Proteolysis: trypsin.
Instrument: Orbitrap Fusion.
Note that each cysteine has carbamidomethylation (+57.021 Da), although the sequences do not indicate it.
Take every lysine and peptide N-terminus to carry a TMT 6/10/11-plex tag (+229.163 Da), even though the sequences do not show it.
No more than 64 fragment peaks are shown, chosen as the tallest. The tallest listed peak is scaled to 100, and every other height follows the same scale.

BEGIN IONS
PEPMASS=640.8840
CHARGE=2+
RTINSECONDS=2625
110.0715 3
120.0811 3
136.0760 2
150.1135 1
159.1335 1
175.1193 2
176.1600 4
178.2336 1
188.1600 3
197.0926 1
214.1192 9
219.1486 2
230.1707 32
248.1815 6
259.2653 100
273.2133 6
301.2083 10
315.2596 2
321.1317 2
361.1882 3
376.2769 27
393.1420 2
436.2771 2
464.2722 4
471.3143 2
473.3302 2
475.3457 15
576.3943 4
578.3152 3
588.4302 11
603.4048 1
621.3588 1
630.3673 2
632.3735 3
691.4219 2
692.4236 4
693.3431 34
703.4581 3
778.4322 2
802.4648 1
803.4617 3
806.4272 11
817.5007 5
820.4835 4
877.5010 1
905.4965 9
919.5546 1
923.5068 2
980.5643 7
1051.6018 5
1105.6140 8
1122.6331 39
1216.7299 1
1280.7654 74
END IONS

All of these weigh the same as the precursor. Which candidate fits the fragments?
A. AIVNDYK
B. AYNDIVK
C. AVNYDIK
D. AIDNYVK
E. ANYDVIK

B - AYNDIVK. The matched b and y ions number 4 for A, 12 for B, 4 for C, 6 for D and 8 for E.

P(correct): 99%
Explained peaks: 136.0760 Y immonium | 230.1707 cleaved tag | 273.2133 a1 | 301.2083 b1 | 376.2769 y1 | 393.1420 int YND | 436.2771 a2 | 464.2722 b2 | 475.3457 y2 | 578.3152 b3 | 588.4302 y3 | 632.3735 precursor-NH3++ | 693.3431 b4 | 703.4581 y4 | 778.4322 a5 | 806.4272 b5 | 817.5007 y5 | 877.5010 a6 | 905.4965 b6 | 980.5643 y6 | 1280.7654 precursor